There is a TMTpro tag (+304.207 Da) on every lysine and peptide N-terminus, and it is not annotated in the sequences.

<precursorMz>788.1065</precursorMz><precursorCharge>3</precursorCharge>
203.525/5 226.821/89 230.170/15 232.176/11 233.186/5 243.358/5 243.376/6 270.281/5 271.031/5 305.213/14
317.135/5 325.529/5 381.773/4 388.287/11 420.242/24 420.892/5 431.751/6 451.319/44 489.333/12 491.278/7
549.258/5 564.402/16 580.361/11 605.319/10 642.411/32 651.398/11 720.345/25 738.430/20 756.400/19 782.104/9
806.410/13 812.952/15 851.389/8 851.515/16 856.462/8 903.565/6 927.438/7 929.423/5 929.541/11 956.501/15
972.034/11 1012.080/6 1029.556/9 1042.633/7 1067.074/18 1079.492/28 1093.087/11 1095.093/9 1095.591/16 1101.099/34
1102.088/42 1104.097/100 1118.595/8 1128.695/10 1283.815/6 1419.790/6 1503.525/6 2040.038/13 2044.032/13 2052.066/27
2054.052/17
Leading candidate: DANDMLDKLSAEK
Estimated confidence: secure, 99%
Mods: only the fixed ones
Monoisotopic mass: 2361.3031 Da
Explained intensity: 35%
Bonds covered: 11 of 12
Precursor neutral mass: 2361.298 Da
Explained peaks: 451.32 [y1+] | 580.36 [y2+] | 651.40 [y3+] | 738.43 [y4+] | 851.52 [y5+] | 1283.82 [y6+] | 642.41 [y6++] | 972.03 [y12++] | 420.24 [b1+] | 491.28 [b2+] | 605.32 [b3+] | 720.35 [b4+] | 851.39 [b5+] | 1079.49 [b7+] | 756.40 [b8++] | 812.95 [b9++] | 856.46 [b10++] | 956.50 [b12++] | 782.10 [precursor-H2O+++] | 305.21 [cleaved tag]

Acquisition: Proteins were digested with trypsin. The instrument used was Orbitrap Fusion Lumos.